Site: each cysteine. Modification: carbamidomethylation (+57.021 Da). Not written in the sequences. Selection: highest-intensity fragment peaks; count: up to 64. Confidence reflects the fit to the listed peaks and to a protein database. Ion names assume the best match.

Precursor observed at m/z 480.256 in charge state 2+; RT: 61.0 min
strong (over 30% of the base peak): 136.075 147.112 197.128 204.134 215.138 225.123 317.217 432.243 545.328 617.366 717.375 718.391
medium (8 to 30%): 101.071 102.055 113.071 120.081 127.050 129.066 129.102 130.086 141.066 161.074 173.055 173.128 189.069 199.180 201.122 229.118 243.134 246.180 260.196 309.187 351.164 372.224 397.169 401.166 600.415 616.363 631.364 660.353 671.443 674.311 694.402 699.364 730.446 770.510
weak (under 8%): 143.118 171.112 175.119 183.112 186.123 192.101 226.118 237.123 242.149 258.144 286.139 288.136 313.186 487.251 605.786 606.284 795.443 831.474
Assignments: {"y_1+": 147.112, "y_2+": 204.134, "y_3+": 317.217, "y_4+": 432.243, "y_5+": 545.328, "y_6+": 660.353, "y_7+": 717.375, "b_2+": 243.134, "y_1-H2O+": 129.102, "y_1-NH3+": 130.086, "y_2-H2O+": 186.123, "y_7-H2O+": 699.364, "b_2-H2O+": 225.123, "b_4-H2O+": 397.169, "a_1+": 102.055, "a_2+": 215.138, "LGD internal": 286.139, "GDLD internal": 401.166}
Peptide call: ELGDLDLGK, almost certain
Molecular formula: C41H70N10O16; Theoretical neutral mass: 958.4971 Da; Cleavages seen: 7 of 8; Neutral mass: 958.497 Da

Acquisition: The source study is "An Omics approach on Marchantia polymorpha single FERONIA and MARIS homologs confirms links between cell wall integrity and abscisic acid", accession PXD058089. Source species: Marchantia polymorpha. Conditions of this sample: run type: fraction series; material: thallus with rhizoids; pooled conditions: Tak-1, Tak-2, Mpfer-1, Mpmri-1; extract: strong cation exchange fractionation; fraction: SCX fraction 5. Proteolysis was carried out with trypsin. Instrument: Q Exactive Plus (fragmentation by HCD).